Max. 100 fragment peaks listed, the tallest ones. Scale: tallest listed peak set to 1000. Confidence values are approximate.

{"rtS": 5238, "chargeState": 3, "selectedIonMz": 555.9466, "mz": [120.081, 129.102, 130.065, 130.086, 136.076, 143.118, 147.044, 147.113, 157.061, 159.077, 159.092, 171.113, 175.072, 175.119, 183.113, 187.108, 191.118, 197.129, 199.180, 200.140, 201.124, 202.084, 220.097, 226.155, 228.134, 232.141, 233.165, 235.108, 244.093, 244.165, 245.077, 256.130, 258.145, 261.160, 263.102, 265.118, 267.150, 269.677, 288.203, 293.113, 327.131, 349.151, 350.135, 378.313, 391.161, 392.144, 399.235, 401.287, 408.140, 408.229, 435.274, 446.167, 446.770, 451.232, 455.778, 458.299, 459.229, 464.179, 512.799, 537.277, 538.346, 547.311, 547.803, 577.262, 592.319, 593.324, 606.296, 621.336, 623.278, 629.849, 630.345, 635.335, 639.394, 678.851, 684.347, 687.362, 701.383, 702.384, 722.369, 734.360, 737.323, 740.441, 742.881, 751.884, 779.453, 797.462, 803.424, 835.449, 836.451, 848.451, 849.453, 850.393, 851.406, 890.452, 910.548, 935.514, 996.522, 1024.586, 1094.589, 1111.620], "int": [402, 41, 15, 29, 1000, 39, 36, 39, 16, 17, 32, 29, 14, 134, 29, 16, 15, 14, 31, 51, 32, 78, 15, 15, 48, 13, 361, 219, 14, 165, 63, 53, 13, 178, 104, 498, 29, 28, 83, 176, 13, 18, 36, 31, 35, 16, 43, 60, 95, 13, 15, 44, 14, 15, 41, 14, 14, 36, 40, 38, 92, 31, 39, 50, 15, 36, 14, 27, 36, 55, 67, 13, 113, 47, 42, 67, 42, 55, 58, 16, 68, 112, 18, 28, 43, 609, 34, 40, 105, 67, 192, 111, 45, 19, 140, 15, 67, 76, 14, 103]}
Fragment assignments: 175.12 -> y1 +R | 288.20 -> y2 +L | 401.29 -> y3 +L | 538.35 -> y4 +H | 269.68 -> y4 2+ | 639.39 -> y5 +T | 740.44 -> y6 +T | 797.46 -> y7 +G | 399.24 -> y7 2+ | 910.55 -> y8 +L | 455.78 -> y8 2+ | 1024.59 -> y9 +N | 512.80 -> y9 2+ | 1111.62 -> y10 +S | 629.85 -> y11 2+ +F | 687.36 -> y12 2+ +D | 751.88 -> y13 2+ +E | 293.11 -> b2 +YE | 408.14 -> b3 +D | 261.16 -> y4-NH3 2+ | 779.45 -> y7-H2O | 446.77 -> y8-H2O 2+ | 1094.59 -> y10-NH3 | 547.31 -> y10-H2O 2+ | 547.80 -> y10-NH3 2+ | 621.34 -> y11-NH3 2+ | 678.85 -> y12-NH3 2+ | 742.88 -> y13-H2O 2+ | 265.12 -> a2 | 143.12 -> internal LG-CO | 159.08 -> internal GT | 171.11 -> internal LG | 200.14 -> internal NL-CO | 202.08 -> internal SN | 228.13 -> internal NL | 235.11 -> internal FS | 245.08 -> internal ED | 263.10 -> internal DF | 349.15 -> internal FSN | 350.14 -> internal DFS | 392.14 -> internal EDF | 464.18 -> internal DFSN | 120.08 -> imm(F) | 136.08 -> imm(Y) | 630.35 -> y11 2+ isotope
Best hit: YEDFSNLGTTHLLR - very strong, 99%
Mods: none
Elemental formula: C74H112N20O24
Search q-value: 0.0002
Protein match: Cytochrome b-c1 complex subunit 2, mitochondrial (UQCRC2, P22695)
Order not fixed by the main ion series: none

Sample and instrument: Sample origin: Homo sapiens. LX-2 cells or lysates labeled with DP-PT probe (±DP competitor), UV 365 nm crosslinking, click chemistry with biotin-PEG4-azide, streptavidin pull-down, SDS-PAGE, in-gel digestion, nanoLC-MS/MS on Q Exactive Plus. Sample conditions: strain: LX-2; material: hepatic stellate cell lysate (in vitro labeling); comparison: 10 µM DP-PT probe versus no-probe control. Digested with trypsin. Fragmentation technique: HCD.